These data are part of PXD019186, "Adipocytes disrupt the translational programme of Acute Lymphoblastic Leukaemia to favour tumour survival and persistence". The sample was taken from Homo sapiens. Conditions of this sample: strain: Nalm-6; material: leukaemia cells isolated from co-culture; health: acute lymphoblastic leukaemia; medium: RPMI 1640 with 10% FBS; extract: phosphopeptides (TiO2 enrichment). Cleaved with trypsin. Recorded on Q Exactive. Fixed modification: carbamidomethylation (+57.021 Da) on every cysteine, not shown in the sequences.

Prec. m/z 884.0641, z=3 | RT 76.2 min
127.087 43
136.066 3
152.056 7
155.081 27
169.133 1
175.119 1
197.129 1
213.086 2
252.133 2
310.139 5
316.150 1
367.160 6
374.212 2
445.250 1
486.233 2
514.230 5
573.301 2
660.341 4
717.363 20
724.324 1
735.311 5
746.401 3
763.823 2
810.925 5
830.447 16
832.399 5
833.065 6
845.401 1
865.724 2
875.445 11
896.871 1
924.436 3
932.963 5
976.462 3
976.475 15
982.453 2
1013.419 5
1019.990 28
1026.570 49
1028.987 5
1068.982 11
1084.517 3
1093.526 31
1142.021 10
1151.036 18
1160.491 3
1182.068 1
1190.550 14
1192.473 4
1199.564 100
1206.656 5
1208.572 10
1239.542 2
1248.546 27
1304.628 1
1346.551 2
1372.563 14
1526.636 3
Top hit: GPPDFSSDEEREPT[Phospho]PVLGSGAAAAGR
Posterior probability: 99%
PTMs: phosphorylation on T14
Molecular formula: C108H169N32O44P
Calculated monoisotopic mass: 2649.1708 Da
Error: -0.1 ppm
Matched intensity: 84%
Bond coverage: 14 of 25
Observed mass: 2649.170 Da
Residues the ladder does not order: G1-P2, S6-D8, E9-E12, P13-T14, P15-V16, G20-A21, A23-G25
Ion assignments:
a2 127.087
b2 155.081
int. PV-28 169.133
y1 175.119
int. PV 197.129
int. PD 213.086
b3 252.133
int. PPD 310.139
b4 367.160
y4 374.212
y5 445.250
a5 486.233
b5 514.230
y7 573.301
y8 660.341
y9 717.363
y16-98^2+ 746.401
b14-98^2+ 763.823
y17-98^2+ 810.925
y10 830.447
y18-98^2+ 875.445
y18^2+ 924.436
y19-98^2+ 932.963
y20-98^2+ 976.475
y21-98^2+ 1019.990
y12 1026.570
y21^2+ 1068.982
y22-98^2+ 1093.526
y23-98^2+ 1151.036
y13-17 1190.550
y24-98^2+ 1199.564
y14-98 1206.656
y24-18^2+ 1239.542
y24^2+ 1248.546
y14 1304.628
b12 1346.551
b14-98 1526.636